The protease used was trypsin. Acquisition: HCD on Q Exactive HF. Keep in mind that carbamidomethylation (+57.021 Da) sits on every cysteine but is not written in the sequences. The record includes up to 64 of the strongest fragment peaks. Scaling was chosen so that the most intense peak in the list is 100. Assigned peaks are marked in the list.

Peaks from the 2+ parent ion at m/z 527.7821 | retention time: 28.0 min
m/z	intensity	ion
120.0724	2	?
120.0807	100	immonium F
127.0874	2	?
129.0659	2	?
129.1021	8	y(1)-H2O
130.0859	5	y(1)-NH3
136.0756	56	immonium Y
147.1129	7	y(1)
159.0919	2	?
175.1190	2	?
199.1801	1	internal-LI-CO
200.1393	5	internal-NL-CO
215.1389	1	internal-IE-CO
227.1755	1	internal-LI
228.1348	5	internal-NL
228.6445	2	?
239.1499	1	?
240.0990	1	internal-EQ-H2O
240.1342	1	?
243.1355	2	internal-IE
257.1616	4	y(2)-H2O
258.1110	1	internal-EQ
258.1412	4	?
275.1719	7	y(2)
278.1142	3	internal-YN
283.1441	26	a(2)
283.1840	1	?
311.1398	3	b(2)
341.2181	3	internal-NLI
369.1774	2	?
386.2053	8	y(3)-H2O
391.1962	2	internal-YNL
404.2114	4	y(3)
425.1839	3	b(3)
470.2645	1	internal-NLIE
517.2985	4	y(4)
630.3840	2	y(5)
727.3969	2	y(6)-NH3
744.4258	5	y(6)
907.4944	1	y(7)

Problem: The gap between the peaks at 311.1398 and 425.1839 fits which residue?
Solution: It works out to 114.0441, which fits asparagine (N) (residue mass 114.0429).

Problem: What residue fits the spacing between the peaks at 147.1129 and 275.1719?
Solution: The spacing comes out at 128.0590. That corresponds to glutamine (Q), residue mass 128.0586.

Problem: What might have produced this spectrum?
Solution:
* FYNLIEQK | 0.99

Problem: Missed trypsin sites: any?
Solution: There are none.